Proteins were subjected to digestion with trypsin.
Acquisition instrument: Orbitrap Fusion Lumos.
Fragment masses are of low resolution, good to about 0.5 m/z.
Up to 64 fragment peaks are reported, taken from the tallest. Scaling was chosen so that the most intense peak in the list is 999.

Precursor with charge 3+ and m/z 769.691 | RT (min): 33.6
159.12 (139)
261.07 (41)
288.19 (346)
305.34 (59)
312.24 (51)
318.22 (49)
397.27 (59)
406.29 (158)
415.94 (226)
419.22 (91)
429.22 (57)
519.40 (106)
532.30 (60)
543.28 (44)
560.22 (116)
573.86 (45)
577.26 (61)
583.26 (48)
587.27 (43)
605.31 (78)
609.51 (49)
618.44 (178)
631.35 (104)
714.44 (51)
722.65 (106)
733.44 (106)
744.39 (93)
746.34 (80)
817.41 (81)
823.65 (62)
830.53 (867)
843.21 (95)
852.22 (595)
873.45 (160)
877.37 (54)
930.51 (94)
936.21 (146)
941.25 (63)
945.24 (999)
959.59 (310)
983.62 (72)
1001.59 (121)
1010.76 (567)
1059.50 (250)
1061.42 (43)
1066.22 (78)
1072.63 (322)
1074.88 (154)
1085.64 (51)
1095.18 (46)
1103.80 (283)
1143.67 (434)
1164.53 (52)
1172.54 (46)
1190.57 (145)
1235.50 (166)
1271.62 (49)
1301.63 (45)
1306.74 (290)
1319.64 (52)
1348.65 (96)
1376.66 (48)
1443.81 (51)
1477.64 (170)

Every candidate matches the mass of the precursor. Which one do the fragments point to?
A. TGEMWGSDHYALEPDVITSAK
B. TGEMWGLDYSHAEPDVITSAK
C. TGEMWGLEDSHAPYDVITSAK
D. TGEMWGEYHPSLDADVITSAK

Option: A; peptide: TGEMWGSDHYALEPDVITSAK.

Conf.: 99%
Fragment assignments: [(305.34, "y3"), (406.29, "y4"), (519.40, "y5"), (618.44, "y6"), (733.44, "y7"), (830.53, "y8"), (415.94, "y8^2+"), (959.59, "y9"), (1072.63, "y10"), (1143.67, "y11"), (1306.74, "y12"), (1443.81, "y13"), (722.65, "y13^2+"), (823.65, "y15^2+"), (852.22, "y16^2+"), (945.24, "y17^2+"), (1010.76, "y18^2+"), (1074.88, "y19^2+"), (1103.80, "y20^2+"), (288.19, "b3"), (419.22, "b4"), (605.31, "b5"), (1164.53, "b10"), (1235.50, "b11"), (1348.65, "b12"), (1477.64, "b13"), (843.21, "y16-18^2+"), (936.21, "y17-18^2+"), (1066.22, "y19-18^2+"), (587.27, "b5-18"), (573.86, "b10-18^2+"), (577.26, "a5"), (1001.59, "y18-18^2+ or b9")]